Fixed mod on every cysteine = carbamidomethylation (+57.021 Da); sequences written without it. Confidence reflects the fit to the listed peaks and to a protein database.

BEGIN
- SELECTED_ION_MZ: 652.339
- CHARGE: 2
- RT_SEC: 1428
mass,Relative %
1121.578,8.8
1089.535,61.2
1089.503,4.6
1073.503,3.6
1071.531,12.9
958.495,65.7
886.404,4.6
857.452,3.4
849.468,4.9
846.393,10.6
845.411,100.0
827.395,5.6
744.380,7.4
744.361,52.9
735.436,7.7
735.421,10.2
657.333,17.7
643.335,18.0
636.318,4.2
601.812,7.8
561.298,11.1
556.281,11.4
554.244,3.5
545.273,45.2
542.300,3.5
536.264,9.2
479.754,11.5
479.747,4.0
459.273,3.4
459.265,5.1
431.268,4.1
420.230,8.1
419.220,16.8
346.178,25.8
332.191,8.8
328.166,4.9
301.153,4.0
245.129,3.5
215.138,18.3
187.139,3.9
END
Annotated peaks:
- y4, 332.191
- y5, 419.220
- y6, 556.281
- y7, 657.333
- y8, 744.361
- y9, 845.411
- y10, 958.495
- y10^2, 479.754
- y11, 1089.535
- y11^2, 545.273
- y12^2, 601.812
- b2, 215.138
- b3, 346.178
- b4, 459.265
- y9-18, 827.395
- y11-18, 1071.531
- y11-18^2, 536.264
- b3-18, 328.166
- b5-18, 542.300
- a4, 431.268
- precursor-18^2, 643.335
- int(IM), 245.129
Putative peptide: TIMLTSTHSGAGK
Probability correct: 99%
Mods: none
Calculated monoisotopic mass: 1302.6602 Da
Cleavages seen: 9 of 12
Protein: DRTGG domain-containing protein (NEF87_001704, A0ABY6HSH7)
Species: Candidatus Lokiarchaeum
Observed mass: 1302.663 Da
Order not fixed by the main ion series: G10-K13

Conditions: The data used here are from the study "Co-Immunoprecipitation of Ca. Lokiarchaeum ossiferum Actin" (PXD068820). The sample was taken from Candidatus Lokiarchaeum ossiferum. Proteins were subjected to digestion with trypsin. The instrument used was timsTOF HT.